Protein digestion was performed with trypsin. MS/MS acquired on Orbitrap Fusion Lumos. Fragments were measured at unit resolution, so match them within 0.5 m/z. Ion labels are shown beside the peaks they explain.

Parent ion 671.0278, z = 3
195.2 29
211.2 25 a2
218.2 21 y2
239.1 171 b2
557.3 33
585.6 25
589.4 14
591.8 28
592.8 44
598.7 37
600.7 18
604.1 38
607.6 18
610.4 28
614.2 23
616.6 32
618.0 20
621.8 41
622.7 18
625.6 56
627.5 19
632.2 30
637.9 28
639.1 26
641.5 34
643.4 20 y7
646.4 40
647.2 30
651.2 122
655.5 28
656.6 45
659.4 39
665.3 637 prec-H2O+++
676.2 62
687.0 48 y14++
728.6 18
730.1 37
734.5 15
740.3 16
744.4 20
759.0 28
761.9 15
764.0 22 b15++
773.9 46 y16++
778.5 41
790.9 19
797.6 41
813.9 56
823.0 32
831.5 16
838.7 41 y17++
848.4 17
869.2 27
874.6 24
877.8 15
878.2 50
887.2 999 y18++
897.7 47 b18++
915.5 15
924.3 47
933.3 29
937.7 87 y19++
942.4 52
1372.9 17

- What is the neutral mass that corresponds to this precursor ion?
  Mass (neutral) 2010.062 Da, computed as (m/z − 1.00728) × 3.

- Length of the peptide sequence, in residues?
  Length: 20 residues.

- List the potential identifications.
  #1 HTPESSPGPKPRPASPAVAK 0.99

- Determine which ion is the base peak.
  m/z 887.2 is due to y18++, that is, the last 18 residues (PESSPGPKPRPASPAVAK), charge 2+.

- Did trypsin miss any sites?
  None were missed.

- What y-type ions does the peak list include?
  y2, y7, y14, y16, y17, y18 and y19.